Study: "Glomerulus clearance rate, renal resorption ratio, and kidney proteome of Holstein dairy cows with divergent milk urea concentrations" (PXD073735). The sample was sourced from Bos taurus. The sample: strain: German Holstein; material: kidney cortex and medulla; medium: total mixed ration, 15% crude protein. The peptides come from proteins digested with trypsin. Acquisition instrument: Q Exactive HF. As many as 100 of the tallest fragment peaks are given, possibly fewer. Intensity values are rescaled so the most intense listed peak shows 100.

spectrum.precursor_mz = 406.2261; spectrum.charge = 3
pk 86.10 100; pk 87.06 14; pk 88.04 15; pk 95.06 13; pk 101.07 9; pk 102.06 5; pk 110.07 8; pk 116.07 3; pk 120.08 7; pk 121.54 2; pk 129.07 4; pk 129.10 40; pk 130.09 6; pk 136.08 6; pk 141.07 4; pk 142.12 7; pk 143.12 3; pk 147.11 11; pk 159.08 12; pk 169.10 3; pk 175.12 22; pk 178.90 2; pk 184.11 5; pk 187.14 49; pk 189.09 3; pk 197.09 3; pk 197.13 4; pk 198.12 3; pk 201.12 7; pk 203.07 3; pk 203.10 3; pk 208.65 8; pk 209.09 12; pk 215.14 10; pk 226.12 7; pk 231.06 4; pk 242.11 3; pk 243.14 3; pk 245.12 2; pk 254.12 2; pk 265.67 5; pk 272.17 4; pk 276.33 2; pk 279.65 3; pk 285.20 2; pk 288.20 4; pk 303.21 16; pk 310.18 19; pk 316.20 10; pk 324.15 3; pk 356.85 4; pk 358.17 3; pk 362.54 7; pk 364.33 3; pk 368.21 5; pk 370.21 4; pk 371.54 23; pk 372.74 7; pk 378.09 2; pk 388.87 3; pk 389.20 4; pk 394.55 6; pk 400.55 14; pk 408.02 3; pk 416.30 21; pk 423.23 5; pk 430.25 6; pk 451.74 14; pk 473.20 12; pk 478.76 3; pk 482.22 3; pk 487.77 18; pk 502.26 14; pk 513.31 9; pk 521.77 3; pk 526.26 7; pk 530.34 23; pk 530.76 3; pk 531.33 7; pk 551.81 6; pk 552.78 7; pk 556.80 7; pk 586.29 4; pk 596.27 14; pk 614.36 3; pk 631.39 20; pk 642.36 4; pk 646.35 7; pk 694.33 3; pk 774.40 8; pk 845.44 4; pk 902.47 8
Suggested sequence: NKDDITNLKR (prob. 0.99)
PTMs: none | Calculated monoisotopic mass: 1215.6571 Da | Share of listed intensity explained: 52% | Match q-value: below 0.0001 | Protein: Cubilin (CUBN, F1MKV7) | Location: 85-94 | Organism: Bos taurus | Residues the ladder does not order: none
Matched peaks: 86.10 = imm. L/I | 87.06 = a1 | 88.04 = imm. D | 175.12 = y1 | 187.14 = internal-IT-CO | 197.13 = internal-IT-H2O | 203.07 = internal-DD-CO | 208.65 = y3^2 | 215.14 = internal-IT | 226.12 = b2-NH3 | 231.06 = internal-DD | 243.14 = b2 | 265.67 = y4^2 | 285.20 = y2-H2O | 303.21 = y2 | 316.20 = y5^2 | 358.17 = b3 | 368.21 = y9^3 | 372.74 = y6^2 | 400.55 = parent-NH3^3 | 416.30 = y3 | 430.25 = y7^2 | 473.20 = b4 | 478.76 = y8-H2O^2 | 487.77 = y8^2 | 513.31 = y4-NH3 | 530.34 = y4 | 551.81 = y9^2 | 586.29 = b5 | 614.36 = y5-NH3 | 631.39 = y5